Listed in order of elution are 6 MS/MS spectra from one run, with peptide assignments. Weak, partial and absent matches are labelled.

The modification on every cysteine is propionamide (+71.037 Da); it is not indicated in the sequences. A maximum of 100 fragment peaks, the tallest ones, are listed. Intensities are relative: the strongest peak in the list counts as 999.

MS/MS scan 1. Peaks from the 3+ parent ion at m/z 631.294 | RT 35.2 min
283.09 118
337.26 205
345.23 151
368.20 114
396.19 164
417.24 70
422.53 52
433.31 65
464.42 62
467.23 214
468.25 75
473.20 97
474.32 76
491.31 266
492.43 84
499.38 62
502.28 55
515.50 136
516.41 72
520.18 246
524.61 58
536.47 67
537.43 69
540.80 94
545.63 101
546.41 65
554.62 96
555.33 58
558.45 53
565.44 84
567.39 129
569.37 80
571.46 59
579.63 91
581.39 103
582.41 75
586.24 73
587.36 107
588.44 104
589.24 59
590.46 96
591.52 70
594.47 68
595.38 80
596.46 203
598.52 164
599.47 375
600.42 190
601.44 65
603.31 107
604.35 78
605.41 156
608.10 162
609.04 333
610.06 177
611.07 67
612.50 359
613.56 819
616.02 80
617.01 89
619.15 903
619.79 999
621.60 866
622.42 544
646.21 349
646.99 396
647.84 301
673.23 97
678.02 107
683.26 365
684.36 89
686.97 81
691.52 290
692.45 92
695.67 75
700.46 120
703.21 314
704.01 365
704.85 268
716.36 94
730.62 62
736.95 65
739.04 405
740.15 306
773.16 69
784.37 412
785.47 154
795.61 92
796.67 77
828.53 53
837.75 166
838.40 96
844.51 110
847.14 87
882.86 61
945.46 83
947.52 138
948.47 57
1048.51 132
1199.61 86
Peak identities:
433.31 y3 +EER
520.18 y4 +S
683.26 y5 +Y
784.37 y6 +T
947.52 y7 +Y
1048.51 y8 +T
524.61 y8^2
703.21 y11^2 +N(+0.98)LQ
847.14 y14^2 +SNS
603.31 b6
716.36 b7 +L
844.51 b8 +Q
945.46 b9 +T
473.20 b9^2
554.62 b10^2 +Y
605.41 b11^2 +T
686.97 b12^2 +Y
502.28 y4-H2O
586.24 b6-NH3
596.46 b11-H2O^2
678.02 b12-H2O^2
684.36 y5 iso1
785.47 y6 iso1
948.47 y7 iso1
Rank 1: AKSNSN(+0.98)LQTYTYSEER (prob. 50%) or AKSN(+0.98)SNLQTYTYSEER (prob. 45%)
The doubt is over which residue is modified.
Neutral mass: 1890.860 Da

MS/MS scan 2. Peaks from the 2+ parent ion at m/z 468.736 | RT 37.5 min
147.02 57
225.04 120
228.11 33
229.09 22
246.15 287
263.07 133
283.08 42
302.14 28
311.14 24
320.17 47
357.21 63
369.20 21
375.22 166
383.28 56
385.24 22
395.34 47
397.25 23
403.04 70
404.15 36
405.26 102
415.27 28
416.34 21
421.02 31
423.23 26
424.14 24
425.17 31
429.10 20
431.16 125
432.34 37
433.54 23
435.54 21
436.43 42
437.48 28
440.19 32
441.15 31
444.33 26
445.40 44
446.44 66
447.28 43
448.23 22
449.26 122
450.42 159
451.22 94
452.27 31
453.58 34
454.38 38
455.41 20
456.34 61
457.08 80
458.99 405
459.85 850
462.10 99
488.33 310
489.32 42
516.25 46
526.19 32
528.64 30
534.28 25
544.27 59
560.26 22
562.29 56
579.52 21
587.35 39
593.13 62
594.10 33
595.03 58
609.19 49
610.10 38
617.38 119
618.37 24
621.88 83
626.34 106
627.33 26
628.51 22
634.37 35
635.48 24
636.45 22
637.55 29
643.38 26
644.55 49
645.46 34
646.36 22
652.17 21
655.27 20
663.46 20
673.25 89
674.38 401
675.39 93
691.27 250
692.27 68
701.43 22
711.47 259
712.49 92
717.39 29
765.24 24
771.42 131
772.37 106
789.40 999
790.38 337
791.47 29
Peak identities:
246.15 y2 +VK
375.22 y3 +E
488.33 y4 +I
617.38 y5 +E
674.38 y6 +G
789.40 y7 +N(+0.98)
263.07 b2 +FN(+0.98)
320.17 b3 +G
449.26 b4 +E
562.29 b5 +I
691.27 b6 +E
357.21 y3-H2O
771.42 y7-H2O
302.14 b3-H2O
431.16 b4-H2O
544.27 b5-H2O
673.25 b6-H2O
459.85 precursor-H2O^2
432.34 b4-H2O iso1
489.32 y4 iso1
618.37 y5 iso1
675.39 y6 iso1
692.27 b6 iso1
Rank 1: FN(+0.98)GEIEVK (prob. 99%)
Neutral mass: 935.457 Da
Order not shown by the fragments: V7-K8

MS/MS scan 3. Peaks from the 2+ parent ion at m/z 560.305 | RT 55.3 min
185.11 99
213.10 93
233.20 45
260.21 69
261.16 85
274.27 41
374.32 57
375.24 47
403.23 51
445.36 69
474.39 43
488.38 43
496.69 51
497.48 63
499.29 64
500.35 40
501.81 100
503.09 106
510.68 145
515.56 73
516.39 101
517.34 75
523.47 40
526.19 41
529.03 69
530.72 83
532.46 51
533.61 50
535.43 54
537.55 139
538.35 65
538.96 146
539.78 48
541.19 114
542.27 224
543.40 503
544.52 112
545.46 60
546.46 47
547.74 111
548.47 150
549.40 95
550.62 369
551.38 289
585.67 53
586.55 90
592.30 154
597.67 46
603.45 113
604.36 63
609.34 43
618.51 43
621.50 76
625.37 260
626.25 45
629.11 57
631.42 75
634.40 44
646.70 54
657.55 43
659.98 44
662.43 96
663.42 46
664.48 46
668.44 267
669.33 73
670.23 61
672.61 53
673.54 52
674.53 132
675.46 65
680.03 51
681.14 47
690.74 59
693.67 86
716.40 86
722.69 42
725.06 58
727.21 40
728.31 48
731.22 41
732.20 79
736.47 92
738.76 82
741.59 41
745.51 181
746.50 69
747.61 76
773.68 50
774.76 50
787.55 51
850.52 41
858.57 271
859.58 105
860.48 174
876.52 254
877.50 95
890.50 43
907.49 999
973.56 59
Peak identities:
260.21 y2 +IK
474.39 y4 +VD
621.50 y5 +F
736.47 y6 +N(+0.98)
850.52 y7 +N
907.49 y8 +G
213.10 b2 +VI
499.29 b5 +GNN(+0.98)
745.51 b7 +FV
860.48 b8 +D
973.56 b9 +I
603.45 y5-H2O
890.50 y8-NH3
728.31 b7-NH3
185.11 a2
746.50 b7 iso1
Rank 1: VIGNN(+0.98)FVDIK (prob. 90%) or VIGN(+0.98)NFVDIK (prob. 10%)
The doubt is over which residue is modified.
Neutral mass: 1118.595 Da
Order not shown by the fragments: V1-I2

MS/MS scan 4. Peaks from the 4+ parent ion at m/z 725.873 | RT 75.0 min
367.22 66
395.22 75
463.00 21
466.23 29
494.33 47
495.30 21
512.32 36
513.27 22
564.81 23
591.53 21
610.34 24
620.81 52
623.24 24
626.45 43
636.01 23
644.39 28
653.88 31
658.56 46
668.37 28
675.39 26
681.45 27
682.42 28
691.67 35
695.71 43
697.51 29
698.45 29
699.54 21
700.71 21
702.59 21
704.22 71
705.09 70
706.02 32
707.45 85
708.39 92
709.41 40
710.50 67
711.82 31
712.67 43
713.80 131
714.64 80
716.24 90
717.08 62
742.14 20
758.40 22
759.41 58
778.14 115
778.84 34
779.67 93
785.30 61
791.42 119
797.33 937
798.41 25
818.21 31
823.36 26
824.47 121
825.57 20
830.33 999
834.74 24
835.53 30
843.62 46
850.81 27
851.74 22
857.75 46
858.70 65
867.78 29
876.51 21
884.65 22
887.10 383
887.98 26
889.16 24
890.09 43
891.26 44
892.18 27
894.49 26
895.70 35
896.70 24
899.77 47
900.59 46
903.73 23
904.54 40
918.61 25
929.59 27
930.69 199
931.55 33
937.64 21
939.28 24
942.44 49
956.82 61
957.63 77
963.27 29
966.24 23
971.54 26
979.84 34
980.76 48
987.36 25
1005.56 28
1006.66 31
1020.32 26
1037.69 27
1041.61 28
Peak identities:
779.67 y13^2
930.69 y16^2 +SSQ
778.14 y21^3
797.33 y22^3 +G
830.33 y23^3 +V
512.32 b5
1041.61 b11
791.42 y22-H2O^3 or y22-NH3^3
824.47 y23-H2O^3 or y23-NH3^3
887.10 y15^2 or y25^3
Rank 1: EIGIVGGSNN(+0.98)VSSQIENQLADIDKDRK (prob. 65%) or EIGIVGGSN(+0.98)NVSSQIENQLADIDKDRK (prob. 20%) or EIGIVGGSNNVSSQIENQLADIDKDRK with an M+1 precursor (prob. 10%)
Neutral mass: 2899.463 Da

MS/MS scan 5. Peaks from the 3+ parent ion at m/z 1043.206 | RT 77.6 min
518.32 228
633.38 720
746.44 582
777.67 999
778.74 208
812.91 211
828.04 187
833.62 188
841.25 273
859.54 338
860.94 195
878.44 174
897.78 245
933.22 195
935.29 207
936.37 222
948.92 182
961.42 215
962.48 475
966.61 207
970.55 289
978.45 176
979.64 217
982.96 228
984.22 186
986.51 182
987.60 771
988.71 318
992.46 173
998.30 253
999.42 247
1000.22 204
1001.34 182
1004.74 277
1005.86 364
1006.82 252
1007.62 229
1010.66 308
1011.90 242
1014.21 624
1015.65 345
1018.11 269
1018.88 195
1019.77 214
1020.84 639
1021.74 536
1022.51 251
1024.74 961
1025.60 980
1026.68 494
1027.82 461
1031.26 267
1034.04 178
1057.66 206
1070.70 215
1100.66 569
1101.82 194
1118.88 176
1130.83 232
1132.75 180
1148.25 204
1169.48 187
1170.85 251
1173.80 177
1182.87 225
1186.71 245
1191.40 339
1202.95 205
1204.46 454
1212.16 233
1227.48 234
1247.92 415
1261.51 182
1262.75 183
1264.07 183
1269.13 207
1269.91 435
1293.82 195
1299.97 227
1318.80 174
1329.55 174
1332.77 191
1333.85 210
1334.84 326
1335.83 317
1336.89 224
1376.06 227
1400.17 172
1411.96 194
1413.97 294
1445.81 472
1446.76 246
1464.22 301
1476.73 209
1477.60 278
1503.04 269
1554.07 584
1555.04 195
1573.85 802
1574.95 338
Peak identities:
518.32 y4
633.38 y5 +D
746.44 y6 +L
859.54 y7 +I
987.60 y8 +Q
1100.66 y9 +I
777.67 y13^2
812.91 y14^2 +A
1212.16 y21^2
1464.22 y25^2
962.48 b8
1204.46 b10 +LE
1332.77 b11 +K
1445.81 b12 +I
1573.85 b14 +GA
1014.21 b18^2
1070.70 b19^2 +I
1191.40 b21^2 +QI
1247.92 b22^2 +L
1476.73 b26^2
988.71 y8 iso1
1101.82 y9 iso1
1446.76 b12 iso1
1574.95 b14 iso1
Rank 1: TVEM(+15.99)INEELEKIGAPENLIQILDQQSR with an M+1 precursor (prob. 99%)
Neutral mass: 3126.596 Da (M+1 peak)
Order not shown by the fragments: T1-V2, E3-N6, L9-E10, P15-L18, Q24-S26

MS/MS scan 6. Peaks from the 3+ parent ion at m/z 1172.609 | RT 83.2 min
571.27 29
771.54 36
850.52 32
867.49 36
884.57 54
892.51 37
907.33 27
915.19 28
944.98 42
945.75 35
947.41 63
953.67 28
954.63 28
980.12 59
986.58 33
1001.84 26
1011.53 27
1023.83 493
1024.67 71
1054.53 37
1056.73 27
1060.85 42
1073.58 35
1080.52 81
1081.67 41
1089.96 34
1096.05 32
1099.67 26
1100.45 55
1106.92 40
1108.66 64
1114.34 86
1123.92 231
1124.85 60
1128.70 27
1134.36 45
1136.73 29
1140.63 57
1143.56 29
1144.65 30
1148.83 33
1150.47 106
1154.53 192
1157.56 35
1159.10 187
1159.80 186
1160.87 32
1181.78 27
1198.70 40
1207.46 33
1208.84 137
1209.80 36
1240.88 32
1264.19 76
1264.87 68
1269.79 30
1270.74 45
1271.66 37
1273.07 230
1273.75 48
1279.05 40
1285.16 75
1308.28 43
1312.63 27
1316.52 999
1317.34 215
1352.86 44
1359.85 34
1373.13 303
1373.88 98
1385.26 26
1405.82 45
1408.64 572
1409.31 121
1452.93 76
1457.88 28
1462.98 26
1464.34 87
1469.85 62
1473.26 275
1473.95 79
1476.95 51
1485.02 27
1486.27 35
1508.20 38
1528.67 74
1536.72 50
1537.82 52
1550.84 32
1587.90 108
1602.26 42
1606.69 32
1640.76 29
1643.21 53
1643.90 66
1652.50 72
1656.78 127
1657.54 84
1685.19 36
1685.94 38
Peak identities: no ion series assigned
Rank 1: unknown
Neutral mass: 3514.805 Da

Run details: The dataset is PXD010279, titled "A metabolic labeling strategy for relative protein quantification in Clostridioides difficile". Material from Clostridioides difficile 630 was analysed. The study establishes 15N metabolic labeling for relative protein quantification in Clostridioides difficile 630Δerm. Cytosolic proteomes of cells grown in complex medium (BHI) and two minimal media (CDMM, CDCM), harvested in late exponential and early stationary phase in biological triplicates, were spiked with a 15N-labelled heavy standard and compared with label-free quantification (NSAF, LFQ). Conditions of this sample: strain: 630Δerm; material: cells; extract: cytosolic protein fraction; medium: brain heart infusion (BHI) complex medium; time: late exponential phase; internal standard: 15N-labelled cells grown on 15N-CDCM. Peptides were produced with trypsin as the protease. Acquisition: CID on LTQ Orbitrap Velos. The fragment scans are low resolution (about ±0.5 m/z).